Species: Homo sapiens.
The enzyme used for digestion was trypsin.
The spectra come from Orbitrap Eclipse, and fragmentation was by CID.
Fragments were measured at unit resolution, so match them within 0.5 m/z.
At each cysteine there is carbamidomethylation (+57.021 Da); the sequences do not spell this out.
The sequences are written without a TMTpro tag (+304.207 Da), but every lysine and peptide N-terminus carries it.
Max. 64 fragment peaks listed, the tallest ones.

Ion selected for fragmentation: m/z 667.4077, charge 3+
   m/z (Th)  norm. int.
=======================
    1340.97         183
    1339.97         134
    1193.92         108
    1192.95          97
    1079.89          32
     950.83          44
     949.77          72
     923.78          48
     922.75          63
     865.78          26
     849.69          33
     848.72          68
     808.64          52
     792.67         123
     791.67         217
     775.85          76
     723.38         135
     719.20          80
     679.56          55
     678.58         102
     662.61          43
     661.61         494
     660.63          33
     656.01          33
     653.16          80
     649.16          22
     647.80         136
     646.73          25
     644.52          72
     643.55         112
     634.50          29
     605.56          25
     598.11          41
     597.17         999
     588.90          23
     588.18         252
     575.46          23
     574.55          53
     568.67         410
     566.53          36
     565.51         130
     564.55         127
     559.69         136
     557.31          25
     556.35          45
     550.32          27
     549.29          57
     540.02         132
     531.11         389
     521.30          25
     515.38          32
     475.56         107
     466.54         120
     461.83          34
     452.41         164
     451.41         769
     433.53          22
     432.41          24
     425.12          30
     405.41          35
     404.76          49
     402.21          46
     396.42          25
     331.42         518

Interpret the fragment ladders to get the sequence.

Given a precursor m/z of 667.4077 and a charge of 3+, the neutral mass equals 1999.201 Da.

The y series is read from the C-terminus and starts from water plus a proton (19.018):
y1 451.41: +432.39 = K(+304.21)
y2 564.55: +113.14 = L/I
y3 661.61: +97.06 = P
y4 808.64: +147.03 = F
y5 865.78: +57.14 = G
y6 922.75: +56.97 = G
Spacing between the final y ion and MH+: 1077.46 = residues not identified by this step

The b ladder begins at 1.007 (a proton) and is read from the N-terminus:
b2 565.51: +564.50 = a mass that would fit E + M, or F + L/I, or L/I + M(+15.99), or P + Y, after taking off the terminal +304.21
b3 678.58: +113.07 = L/I
b4 791.67: +113.09 = L/I
b5 848.72: +57.05 = G
b6 949.77: +101.05 = T
b? 1192.95: +243.18 = a mass that would fit D + Q, or E + N, or G + W, or R + S
b? 1339.97: +147.02 = F
What is left from the last b ion to MH+ less water: 642.23 = residues not identified by this step

Given the precursor mass, the b ion at 949.77 and the y ion at 922.75 break bonds that are 128.70 apart: E

The steps fix [gap 564.50]LLGTEGGFPLK, where a mass stands for residues that they leave open. Mass does not tell L from I, so L stands for either.

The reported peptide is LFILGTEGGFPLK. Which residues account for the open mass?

Gap 564.50 -> [TMTpro]-LF (564.360)
Peptide mass: 1999.200 Da (calculated).

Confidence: high, 99%
Annotated peaks: 331.42: y3^2 | 451.41: y1 | 452.41: y1 M+1 | 461.83: y6^2 | 466.54: b6-18^2 | 475.56: b6^2 | 531.11: b7-18^2 | 540.02: b7^2 | 559.69: b8-18^2 | 564.55: y2 | 565.51: b2 | 566.53: b2 M+1 | 568.67: b8^2 | 588.18: b9-18^2 | 597.17: b9^2 | 605.56: y9^2 | 643.55: y3-18 | 653.16: y10-18^2 | 660.63: b3-18 | 661.61: y3 | 662.61: y3 M+1 | 678.58: b3 | 679.56: b3 M+1 | 719.20: b11^2 | 791.67: b4 | 792.67: b4 M+1 | 808.64: y4 | 848.72: b5 | 849.69: b5 M+1 | 865.78: y5 | 922.75: y6 | 949.77: b6 | 950.83: b6 M+1 | 1192.95: b9 | 1339.97: b10